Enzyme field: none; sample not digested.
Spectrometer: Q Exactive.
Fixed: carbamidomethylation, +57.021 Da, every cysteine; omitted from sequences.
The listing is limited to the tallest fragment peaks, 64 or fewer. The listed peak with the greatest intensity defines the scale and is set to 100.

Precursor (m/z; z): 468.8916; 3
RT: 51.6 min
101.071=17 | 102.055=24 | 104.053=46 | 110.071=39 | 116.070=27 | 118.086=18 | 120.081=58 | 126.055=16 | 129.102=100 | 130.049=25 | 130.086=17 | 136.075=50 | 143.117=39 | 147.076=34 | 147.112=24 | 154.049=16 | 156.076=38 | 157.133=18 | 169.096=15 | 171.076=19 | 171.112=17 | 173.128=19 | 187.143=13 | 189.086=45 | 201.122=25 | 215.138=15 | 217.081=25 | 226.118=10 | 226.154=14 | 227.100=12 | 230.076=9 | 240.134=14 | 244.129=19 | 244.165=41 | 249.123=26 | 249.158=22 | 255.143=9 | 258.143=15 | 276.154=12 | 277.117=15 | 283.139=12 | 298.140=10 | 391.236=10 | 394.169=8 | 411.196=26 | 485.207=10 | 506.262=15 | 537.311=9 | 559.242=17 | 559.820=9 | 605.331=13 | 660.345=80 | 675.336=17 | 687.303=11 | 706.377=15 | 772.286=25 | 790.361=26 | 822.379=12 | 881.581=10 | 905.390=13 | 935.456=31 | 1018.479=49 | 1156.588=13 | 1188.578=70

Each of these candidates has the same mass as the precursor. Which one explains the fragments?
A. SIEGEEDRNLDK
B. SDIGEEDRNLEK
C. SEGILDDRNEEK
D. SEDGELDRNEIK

C, SEGILDDRNEEK.

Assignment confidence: 0.99
Fragment assignments: E immonium at 102.06, y1-H2O at 129.10, y1-NH3 at 130.09, y1 at 147.11, a2 at 189.09, b2 at 217.08, y2-H2O at 258.14, y2 at 276.15, y5 at 675.34, y6 at 790.36, y7 at 905.39, y8 at 1018.48, y10 at 1188.58